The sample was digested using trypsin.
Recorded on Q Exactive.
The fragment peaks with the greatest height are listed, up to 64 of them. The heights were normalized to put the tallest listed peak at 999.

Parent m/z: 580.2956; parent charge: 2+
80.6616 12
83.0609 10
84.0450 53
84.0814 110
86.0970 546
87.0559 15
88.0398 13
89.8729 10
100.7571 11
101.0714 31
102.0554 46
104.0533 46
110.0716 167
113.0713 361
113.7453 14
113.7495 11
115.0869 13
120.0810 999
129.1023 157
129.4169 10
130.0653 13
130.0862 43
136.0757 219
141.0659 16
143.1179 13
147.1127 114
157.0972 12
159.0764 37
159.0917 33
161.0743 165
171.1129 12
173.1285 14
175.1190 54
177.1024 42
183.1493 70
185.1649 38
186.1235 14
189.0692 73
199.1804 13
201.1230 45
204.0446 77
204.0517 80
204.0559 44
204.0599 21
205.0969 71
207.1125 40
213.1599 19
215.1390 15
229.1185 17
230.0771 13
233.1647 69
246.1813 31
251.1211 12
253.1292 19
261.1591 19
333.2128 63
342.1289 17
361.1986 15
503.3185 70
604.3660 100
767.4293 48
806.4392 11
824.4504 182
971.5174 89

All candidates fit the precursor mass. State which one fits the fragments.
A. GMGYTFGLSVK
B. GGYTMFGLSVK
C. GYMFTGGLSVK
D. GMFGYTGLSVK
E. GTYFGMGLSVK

Option: D; peptide: GMFGYTGLSVK. For the b and y ions, the match counts are 6 for A, 4 for B, 4 for C, 9 for D and 5 for E.

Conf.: secure, 99%
Fragment matches: 84.0814 Imm-K-17 | 86.0970 Imm-L/I | 104.0533 Imm-M | 120.0810 Imm-F | 129.1023 y1-18 | 130.0862 y1-17 | 136.0757 Imm-Y | 141.0659 internal TG-18 | 143.1179 internal GL-28 | 147.1127 y1 | 159.0764 internal TG | 161.0743 a2 | 171.1129 internal GL | 173.1285 internal LS-28 | 177.1024 internal FG-28 | 189.0692 b2 | 201.1230 internal LS | 205.0969 internal FG | 246.1813 y2 | 333.2128 y3 | 503.3185 y5 | 604.3660 y6 | 767.4293 y7 | 806.4392 y8-18 | 824.4504 y8 | 971.5174 y9